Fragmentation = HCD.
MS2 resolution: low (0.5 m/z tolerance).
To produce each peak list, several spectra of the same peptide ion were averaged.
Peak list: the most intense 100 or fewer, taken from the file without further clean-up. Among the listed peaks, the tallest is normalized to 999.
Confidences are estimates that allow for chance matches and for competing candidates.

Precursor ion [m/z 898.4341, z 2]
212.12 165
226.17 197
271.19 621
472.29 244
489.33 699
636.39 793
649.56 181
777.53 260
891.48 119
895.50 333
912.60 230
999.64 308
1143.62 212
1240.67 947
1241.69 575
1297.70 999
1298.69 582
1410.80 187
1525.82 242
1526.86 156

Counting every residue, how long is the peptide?
Residue count: 18.

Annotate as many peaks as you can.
[(271.19, "b3"), (472.29, "y5-17"), (489.33, "y5"), (636.39, "y6"), (649.56, "y13(2+)"), (895.50, "y8-17"), (912.60, "y8"), (999.64, "y9"), (1143.62, "y11"), (1240.67, "y12"), (1241.69, "y12 iso1"), (1297.70, "y13"), (1298.69, "y13 iso1"), (1410.80, "y14"), (1525.82, "y15"), (1526.86, "y15 iso1")]

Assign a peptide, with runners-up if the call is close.
NGVDLGPGSSYLFGNNGK
Match confidence: almost certain, 99%

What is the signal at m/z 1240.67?
The ion at m/z 1240.67 is y12, corresponding to the last 12 residues (PGSSYLFGNNGK), charge 1+.